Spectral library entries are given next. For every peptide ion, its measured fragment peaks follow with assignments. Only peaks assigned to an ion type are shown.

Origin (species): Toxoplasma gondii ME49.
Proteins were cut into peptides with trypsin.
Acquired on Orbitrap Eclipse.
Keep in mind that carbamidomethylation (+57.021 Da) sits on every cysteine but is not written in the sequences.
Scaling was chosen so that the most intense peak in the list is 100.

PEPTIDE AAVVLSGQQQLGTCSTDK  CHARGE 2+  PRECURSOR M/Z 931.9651
242.1502; 100 b3
768.3231; 77 y7
1409.6409; 73 y13
1322.6104; 40 y12
881.4064; 39 y8
1522.7263; 36 y14
341.2191; 34 b4
610.2533; 24 y5
992.4396; 20 y9-NH3
313.2241; 19 a4
1009.4664; 19 y9
711.3015; 16 y6
1137.5236; 16 y10
450.2216; 15 y4
1120.5038; 13 y10-NH3
1392.6117; 11 y13-NH3
1391.6266; 11 y13-H2O
1248.5613; 10 y11-NH3
454.3078; 8 b5
213.1600; 8 internal VL
363.1873; 8 y3
1265.5898; 8 y11
991.4630; 8 y9-H2O
262.1390; 8 y2
750.3115; 8 y7-H2O
185.1649; 8 internal VL-CO
143.0812; 8 b2
1621.7853; 7 y15
270.1819; 7 internal AVV
199.1443; 7 internal VV
1505.7070; 6 y14-NH3
1119.5092; 6 y10-H2O
383.2702; 5 internal AVVL
426.3065; 5 a5
171.1495; 5 internal VV-CO
257.1254; 5 internal QQ
147.1128; 5 y1
201.1237; 4 internal LS
129.1014; 4 y1-H2O
Match confidence: 0.99

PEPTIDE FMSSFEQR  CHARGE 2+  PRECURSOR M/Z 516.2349
753.3511; 100 y6
120.0805; 37 imm F
251.1211; 35 a2
884.3926; 19 y7
666.3195; 13 y5
175.1189; 12 y1
303.1778; 9 y2
579.2871; 8 y4
84.0441; 5 imm E-H2O
279.1166; 5 b2
104.0524; 4 imm M
102.0547; 3 imm E
735.3389; 3 y6-H2O
286.1490; 3 y2-NH3
432.2236; 2 y3
Match confidence: 0.99

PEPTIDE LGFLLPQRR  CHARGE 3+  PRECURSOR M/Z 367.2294
86.0956; 100 imm L/I
493.7985; 50 y8 2+
120.0799; 45 imm F
539.3049; 40 y4-NH3
175.1180; 26 y1
556.3319; 23 y4
177.1013; 23 internal GF-CO
205.0961; 23 internal GF
278.6687; 23 y4 2+
318.1807; 15 b3
391.7530; 15 y6 2+
465.2874; 15 y7 2+
233.1639; 14 internal FL-CO
652.3893; 13 y5-NH3
335.2110; 12 y5 2+
270.1552; 8 y4-NH3 2+
143.1169; 8 a2
199.1794; 8 internal LL-CO
261.1583; 7 internal FL
765.4728; 7 y6-NH3
382.2193; 6 internal PQR
171.1118; 5 b2
112.0858; 5 imm R-NH3
669.4150; 5 y5
226.1178; 4 internal PQ
442.2530; 3 y3-NH3
227.1739; 2 internal LL
158.0913; 2 y1-NH3
782.4948; 2 y6
Match confidence: 0.99

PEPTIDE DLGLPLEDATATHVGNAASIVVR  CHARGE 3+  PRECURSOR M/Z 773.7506
961.5092; 100 y19 2+ iso1
961.0081; 71 y19 2+
286.1396; 63 b3
886.5085; 29 y9
229.1181; 26 b2
201.1229; 24 a2
856.4421; 16 y17 2+ iso1
1122.6339; 16 y11
985.5750; 15 y10
855.9412; 14 y17 2+
1223.6758; 12 y12
952.5027; 12 y19-NH3 2+
183.1487; 11 internal LP-CO
912.9839; 9 y18 2+ iso1
1046.5616; 8 y21 2+ iso1
952.0048; 7 y19-H2O 2+
1294.7180; 7 y13
371.2288; 7 a4
455.2142; 7 internal PLED
912.4771; 7 y18 2+
791.4180; 6 y16 2+
1046.0619; 5 y21 2+
399.2233; 5 b4
733.9039; 5 y15 2+
175.1184; 5 y1
1395.7612; 5 y14
211.1434; 5 internal LP
526.2512; 4 internal PLEDA
846.9306; 4 y17-H2O 2+
829.4835; 4 y8
340.1859; 3 internal PLE
561.8221; 3 y11 2+
698.3762; 3 y14 2+
644.4098; 3 y6
110.0707; 2 imm H
573.3748; 2 y5
373.2567; 2 y3
1581.8171; 2 y16
715.4550; 2 y7
612.3420; 2 y12 2+
908.4524; 2 b19-H2O 2+
Match confidence: 0.99